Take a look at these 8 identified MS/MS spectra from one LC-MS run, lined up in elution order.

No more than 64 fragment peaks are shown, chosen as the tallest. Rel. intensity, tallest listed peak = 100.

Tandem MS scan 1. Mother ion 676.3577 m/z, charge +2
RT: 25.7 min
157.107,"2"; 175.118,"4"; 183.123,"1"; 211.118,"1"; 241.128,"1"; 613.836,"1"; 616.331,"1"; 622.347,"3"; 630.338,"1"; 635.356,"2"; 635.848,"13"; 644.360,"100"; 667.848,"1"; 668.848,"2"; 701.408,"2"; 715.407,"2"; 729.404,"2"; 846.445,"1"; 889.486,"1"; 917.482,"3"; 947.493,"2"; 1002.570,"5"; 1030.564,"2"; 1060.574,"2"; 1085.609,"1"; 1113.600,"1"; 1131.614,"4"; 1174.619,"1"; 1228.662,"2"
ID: RAITMGVSTIM[Oxidation]R - high, 90%
Species: Flavobacterium johnsoniae; Residues whose order the peaks leave open: R1-G6, S8-T9
Annotated peaks: 644.360 = precursor-CH4SO 2+ | 1002.570 = a10 | 175.118 = y1 | 1131.614 = y11-CH4SO | 917.482 = b9 | 947.493 = y9-CH4SO | 701.408 = a7 | 1030.564 = b10 | 729.404 = b7 | 157.107 = y1-H2O | 715.407 = y7-CH4SO | 1060.574 = y10-CH4SO | 667.848 = precursor-NH3 2+ | 1113.600 = b11-CH4SO | 889.486 = a9 | 630.338 = b6 | 846.445 = y8-CH4SO | 211.118 = b2-NH3

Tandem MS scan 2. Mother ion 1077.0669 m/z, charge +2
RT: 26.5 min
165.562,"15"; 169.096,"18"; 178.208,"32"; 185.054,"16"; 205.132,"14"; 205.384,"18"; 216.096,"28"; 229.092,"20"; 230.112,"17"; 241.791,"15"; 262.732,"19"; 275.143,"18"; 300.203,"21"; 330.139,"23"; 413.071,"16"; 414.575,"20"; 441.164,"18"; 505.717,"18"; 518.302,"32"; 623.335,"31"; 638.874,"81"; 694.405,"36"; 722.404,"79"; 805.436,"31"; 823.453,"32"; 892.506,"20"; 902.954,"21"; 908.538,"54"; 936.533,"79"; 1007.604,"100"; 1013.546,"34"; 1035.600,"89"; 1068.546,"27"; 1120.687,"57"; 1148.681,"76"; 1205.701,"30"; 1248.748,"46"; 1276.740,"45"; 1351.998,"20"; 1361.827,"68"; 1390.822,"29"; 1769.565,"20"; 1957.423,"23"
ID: KRSNHVTIVLGAINNTQSNS - high, 90%
Species: Flavobacterium johnsoniae; Residues whose order the peaks leave open: K1-H5, I13-S20
Annotated peaks: 1007.604 = a9 | 1035.600 = b9 | 638.874 = b12 2+ | 936.533 = b8 | 722.404 = b6 | 1148.681 = b10 | 1120.687 = a10 | 908.538 = a8 | 1248.748 = a12 | 1276.740 = b12 | 694.405 = a6 | 823.453 = b7 | 623.335 = b5 | 805.436 = b7-H2O | 1205.701 = b11 | 1068.546 = precursor-NH3 2+ | 330.139 = int(NNT)

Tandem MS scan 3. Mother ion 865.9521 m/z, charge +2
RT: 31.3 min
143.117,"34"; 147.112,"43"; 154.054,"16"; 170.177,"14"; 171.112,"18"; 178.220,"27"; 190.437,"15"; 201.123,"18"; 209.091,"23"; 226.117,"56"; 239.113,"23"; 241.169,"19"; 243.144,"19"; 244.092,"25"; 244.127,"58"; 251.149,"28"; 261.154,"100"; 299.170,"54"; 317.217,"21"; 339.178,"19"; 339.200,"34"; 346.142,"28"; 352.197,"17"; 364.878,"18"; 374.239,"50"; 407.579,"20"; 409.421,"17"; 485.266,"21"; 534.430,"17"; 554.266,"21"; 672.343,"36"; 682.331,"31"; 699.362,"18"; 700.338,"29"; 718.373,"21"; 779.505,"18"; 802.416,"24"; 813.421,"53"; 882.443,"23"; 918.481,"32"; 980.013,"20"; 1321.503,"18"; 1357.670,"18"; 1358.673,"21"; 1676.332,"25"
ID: GLQYTHISITDQLNK - very high, 99%
Species: Flavobacterium johnsoniae; Residues whose order the peaks leave open: G1-L2, Y4-H6, S8-I9, T10-Q12
Annotated peaks: 261.154 = y2 | 244.127 = y2-NH3 | 299.170 = b3 | 813.421 = b7 | 374.239 = y3 | 147.112 = y1 | 672.343 = a6 | 143.117 = a2 | 918.481 = y8 | 682.331 = b6-H2O | 700.338 = b6 | 251.149 = int(HI) | 244.092 = int(DQ) | 882.443 = b8-H2O | 239.113 = int(TH) | 718.373 = y6 | 1358.673 = b12 iso1 | 485.266 = y4-NH3 | 243.144 = y2-H2O | 1357.670 = b12 | 201.123 = int(IS) | 171.112 = b2 | 352.197 = int(THI)

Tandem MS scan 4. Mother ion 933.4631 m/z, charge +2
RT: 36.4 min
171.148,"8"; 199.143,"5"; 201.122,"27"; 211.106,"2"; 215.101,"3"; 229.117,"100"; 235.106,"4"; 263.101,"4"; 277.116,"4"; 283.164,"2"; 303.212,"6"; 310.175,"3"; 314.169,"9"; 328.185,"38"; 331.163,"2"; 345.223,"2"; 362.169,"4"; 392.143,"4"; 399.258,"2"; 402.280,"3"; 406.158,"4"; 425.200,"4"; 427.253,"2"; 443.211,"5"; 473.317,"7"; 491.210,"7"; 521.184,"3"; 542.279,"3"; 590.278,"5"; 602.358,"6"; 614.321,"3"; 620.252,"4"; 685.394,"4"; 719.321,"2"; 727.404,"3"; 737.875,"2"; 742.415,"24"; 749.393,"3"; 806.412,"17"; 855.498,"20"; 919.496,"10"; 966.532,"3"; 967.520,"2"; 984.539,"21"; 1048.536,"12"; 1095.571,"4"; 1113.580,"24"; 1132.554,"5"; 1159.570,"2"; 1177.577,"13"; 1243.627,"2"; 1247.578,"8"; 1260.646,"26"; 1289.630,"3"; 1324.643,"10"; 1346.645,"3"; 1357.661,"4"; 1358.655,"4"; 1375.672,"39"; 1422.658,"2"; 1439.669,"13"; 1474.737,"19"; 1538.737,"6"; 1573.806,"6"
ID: VEVVDFEELGM[Oxidation]EAVRK - very high, 99%
Species: Flavobacterium johnsoniae; Residues whose order the peaks leave open: V1-E2, R15-K16
Annotated peaks: 229.117 = b2 | 1375.672 = y12-CH4SO | 328.185 = b3 | 201.122 = a2 | 1260.646 = y11-CH4SO | 742.415 = y7-CH4SO | 1113.580 = y10-CH4SO | 984.539 = y9-CH4SO | 855.498 = y8-CH4SO | 1474.737 = y13-CH4SO | 806.412 = y7 | 1439.669 = y12 | 1177.577 = y10 | 1048.536 = y9 | 919.496 = y8 | 1324.643 = y11 | 314.169 = int(VVD) | 171.148 = int(VV-CO) | 473.317 = y4 | 491.210 = int(VDFE) | 1573.806 = y14-CH4SO | 1538.737 = y13 | 303.212 = y2 | 602.358 = y5 | 199.143 = int(VV) | 443.211 = int(EVVD) | 277.116 = int(FE) | 235.106 = int(DF-CO) | 392.143 = int(DFE) | 406.158 = int(FEE) | 685.394 = y6-CH4SO | 362.169 = int(VDF) | 263.101 = int(DF) | 310.175 = b3-H2O | 521.184 = int(DFEE) | 215.101 = int(VD) | 542.279 = b5 | 402.280 = y3 | 749.393 = y6 | 427.253 = b4 | 1422.658 = y12-NH3 | 399.258 = a4 | 1159.570 = y10-H2O | 211.106 = b2-H2O

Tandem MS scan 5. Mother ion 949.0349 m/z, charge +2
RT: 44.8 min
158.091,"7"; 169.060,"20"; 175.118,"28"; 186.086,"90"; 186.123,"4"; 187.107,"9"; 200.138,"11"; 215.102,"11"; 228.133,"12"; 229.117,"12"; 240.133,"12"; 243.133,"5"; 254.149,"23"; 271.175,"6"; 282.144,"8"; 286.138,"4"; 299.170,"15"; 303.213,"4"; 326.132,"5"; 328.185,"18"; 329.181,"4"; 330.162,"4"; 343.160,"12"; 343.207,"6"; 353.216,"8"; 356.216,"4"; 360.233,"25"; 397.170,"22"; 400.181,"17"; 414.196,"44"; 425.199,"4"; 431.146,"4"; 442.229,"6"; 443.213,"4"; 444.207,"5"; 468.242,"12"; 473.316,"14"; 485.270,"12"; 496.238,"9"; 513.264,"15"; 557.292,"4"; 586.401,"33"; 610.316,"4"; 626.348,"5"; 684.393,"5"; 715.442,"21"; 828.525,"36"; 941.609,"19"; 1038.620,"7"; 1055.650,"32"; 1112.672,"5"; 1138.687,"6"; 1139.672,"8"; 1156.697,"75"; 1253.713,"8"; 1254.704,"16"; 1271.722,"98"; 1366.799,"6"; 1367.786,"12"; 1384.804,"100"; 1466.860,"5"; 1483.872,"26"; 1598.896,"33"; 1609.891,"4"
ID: ANIDVLDTNLLELLGKR - very high, 99%
Species: Flavobacterium johnsoniae; Residues whose order the peaks leave open: A1-N2
Annotated peaks: 1384.804 = y12 | 1271.722 = y11 | 186.086 = b2 | 1156.697 = y10 | 414.196 = b4 | 828.525 = y7 | 1598.896 = y14 | 586.401 = y5 | 1055.650 = y9 | 175.118 = y1 | 1483.872 = y13 | 360.233 = y3 | 397.170 = b4-NH3 | 715.442 = y6 | 169.060 = b2-NH3 | 941.609 = y8 | 328.185 = int(IDV) | 1254.704 = y11-NH3 | 299.170 = b3 | 513.264 = b5 | 473.316 = y4 | 229.117 = int(ID) | 1367.786 = y12-NH3 | 485.270 = a5 | 343.160 = int(NID) | 228.133 = int(NI) | 215.102 = int(DV) | 200.138 = int(NI-CO) | 187.107 = int(DV-CO) | 496.238 = b5-NH3 | 1253.713 = y11-H2O | 1139.672 = y10-NH3 | 282.144 = b3-NH3 | 1038.620 = y9-NH3 | 158.091 = a2 | 343.207 = y3-NH3 | 271.175 = a3 | 1366.799 = y12-H2O | 1138.687 = y10-H2O | 442.229 = int(NIDV) | 684.393 = y12-NH3 2+ | 444.207 = int(LDTN) | 626.348 = b6 | 1466.860 = y13-NH3 | 243.133 = int(LE) | 329.181 = int(TNL) | 443.213 = int(DVLD) | 356.216 = int(LLE) | 186.123 = int(GK) | 303.213 = y2 | 330.162 = int(LDT)

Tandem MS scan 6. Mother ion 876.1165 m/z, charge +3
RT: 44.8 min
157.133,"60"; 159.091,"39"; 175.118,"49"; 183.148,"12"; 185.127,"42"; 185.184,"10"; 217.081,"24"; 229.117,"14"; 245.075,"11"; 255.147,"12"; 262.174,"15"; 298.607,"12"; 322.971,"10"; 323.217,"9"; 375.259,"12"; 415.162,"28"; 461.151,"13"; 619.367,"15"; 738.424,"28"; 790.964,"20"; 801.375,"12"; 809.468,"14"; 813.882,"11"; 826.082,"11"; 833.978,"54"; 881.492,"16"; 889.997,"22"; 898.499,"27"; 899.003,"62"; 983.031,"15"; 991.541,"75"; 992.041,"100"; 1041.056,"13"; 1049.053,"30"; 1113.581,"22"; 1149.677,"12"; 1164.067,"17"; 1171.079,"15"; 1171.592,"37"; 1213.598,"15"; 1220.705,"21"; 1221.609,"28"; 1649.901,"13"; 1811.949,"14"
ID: ALTDEDWESTLQANLLAPVRLDR - high, 90%
Species: Flavobacterium johnsoniae; Residues whose order the peaks leave open: A1-L2, S9-Q12, A13-D22
Annotated peaks: 992.041 = y17 2+ iso1 | 991.541 = y17 2+ | 157.133 = a2 | 833.978 = y15 2+ | 175.118 = y1 | 185.127 = b2 | 159.091 = imm. W | 1049.053 = y18 2+ | 1221.609 = y21 2+ | 738.424 = y6-NH3 | 898.499 = y16 2+ | 217.081 = int(TD) | 1113.581 = y19 2+ | 1220.705 = y11-NH3 | 1171.079 = y20 2+ | 983.031 = y17-NH3 2+ | 619.367 = y11 2+ | 229.117 = int(LD) | 461.151 = int(TDED) | 1149.677 = y10-NH3 | 245.075 = int(DE)

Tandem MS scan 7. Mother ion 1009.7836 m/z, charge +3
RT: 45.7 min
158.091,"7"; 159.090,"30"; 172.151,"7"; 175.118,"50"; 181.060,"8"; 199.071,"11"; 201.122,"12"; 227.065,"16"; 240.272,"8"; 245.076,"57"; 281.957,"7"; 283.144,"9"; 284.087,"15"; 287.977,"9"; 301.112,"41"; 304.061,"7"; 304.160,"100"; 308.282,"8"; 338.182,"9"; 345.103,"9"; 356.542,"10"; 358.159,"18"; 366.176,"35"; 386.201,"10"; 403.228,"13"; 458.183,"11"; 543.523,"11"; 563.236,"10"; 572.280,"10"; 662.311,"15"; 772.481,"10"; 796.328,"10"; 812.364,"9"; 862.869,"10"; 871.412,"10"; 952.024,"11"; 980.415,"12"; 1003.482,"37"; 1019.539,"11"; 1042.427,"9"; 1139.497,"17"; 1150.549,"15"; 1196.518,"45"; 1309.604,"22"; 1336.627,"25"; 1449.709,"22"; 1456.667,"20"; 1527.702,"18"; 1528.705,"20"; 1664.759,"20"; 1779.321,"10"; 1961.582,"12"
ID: EDLVNFYTAM[Oxidation]YHAFLGPTEYMDLDR - high, 90%
Species: Flavobacterium johnsoniae; Residues whose order the peaks leave open: E1-D2, V4-Y11, P17-E19, Y20-D22, L23-D24
Annotated peaks: 245.076 = b2 | 175.118 = y1 | 1196.518 = y10 | 1309.604 = y11 | 1664.759 = y14 | 1528.705 = y13 iso1 | 1456.667 = y12 | 1527.702 = y13 | 358.159 = b3 | 1139.497 = y9 | 227.065 = b2-H2O | 403.228 = y3 | 386.201 = y3-NH3 | 812.364 = y6 | 158.091 = y1-NH3

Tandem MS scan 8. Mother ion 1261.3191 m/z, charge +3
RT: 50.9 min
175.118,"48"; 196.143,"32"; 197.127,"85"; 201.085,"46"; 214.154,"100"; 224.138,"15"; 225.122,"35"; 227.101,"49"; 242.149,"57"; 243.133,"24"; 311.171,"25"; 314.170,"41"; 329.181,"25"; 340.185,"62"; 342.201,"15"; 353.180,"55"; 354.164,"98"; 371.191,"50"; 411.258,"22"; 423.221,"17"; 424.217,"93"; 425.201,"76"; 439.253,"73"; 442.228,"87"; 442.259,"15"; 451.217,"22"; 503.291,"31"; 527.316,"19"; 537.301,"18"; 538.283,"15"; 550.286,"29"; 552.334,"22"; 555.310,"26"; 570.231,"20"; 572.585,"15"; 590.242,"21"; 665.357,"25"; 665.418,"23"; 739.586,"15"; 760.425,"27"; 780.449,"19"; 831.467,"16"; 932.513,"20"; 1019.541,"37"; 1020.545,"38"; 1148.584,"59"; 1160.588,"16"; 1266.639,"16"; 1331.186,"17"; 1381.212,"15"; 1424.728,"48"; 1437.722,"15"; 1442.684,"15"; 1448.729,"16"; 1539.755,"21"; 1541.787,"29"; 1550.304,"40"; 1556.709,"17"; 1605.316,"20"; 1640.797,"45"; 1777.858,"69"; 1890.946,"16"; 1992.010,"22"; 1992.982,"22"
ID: QIEAIQPEIVIIDSIQTLHTDYIESTAGSISQIR - high, 90%
Species: Flavobacterium johnsoniae; Residues whose order the peaks leave open: Q1-I2, P7-V10, I11-D13, S14-T17, Y22-I23, G28-I30, S31-I33
Annotated peaks: 214.154 = a2 | 354.164 = b3-NH3 | 424.217 = b4-H2O | 442.228 = b4 | 425.201 = b4-NH3 | 439.253 = int(PEIV) | 1777.858 = y16 | 340.185 = int(PEI) | 1148.584 = y11 | 242.149 = b2 | 353.180 = b3-H2O | 371.191 = b3 | 227.101 = int(PE) | 1424.728 = y13 | 175.118 = y1 | 201.085 = int(EA) | 1640.797 = y15 | 314.170 = int(IEA) | 1550.304 = y28 2+ | 1020.545 = y10 iso1 | 1019.541 = y10 | 225.122 = b2-NH3 | 503.291 = y4 | 1541.787 = y28-NH3 2+ | 760.425 = y7 | 555.310 = b5 | 665.357 = b6-H2O | 329.181 = int(SIQ) | 311.171 = int(SIQ-H2O) | 243.133 = int(IE) | 665.418 = int(PEIVII) | 552.334 = int(PEIVI) | 1539.755 = y14 | 1605.316 = y29-H2O 2+ | 932.513 = y9 | 527.316 = a5 | 537.301 = b5-H2O | 1331.186 = y24 2+ | 1890.946 = y17 | 831.467 = y8 | 1160.588 = y21 2+ | 342.201 = int(EIV) | 224.138 = b2-H2O | 538.283 = b5-NH3

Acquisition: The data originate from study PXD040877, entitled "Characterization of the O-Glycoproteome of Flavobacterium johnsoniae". The origin of the sample is Flavobacterium johnsoniae UW101. Sample conditions: strain: UW101; material: soluble fraction; extract: SDS-PAGE gel bands, trypsin digest. The proteins underwent trypsin digestion. Spectra from Orbitrap Fusion Lumos.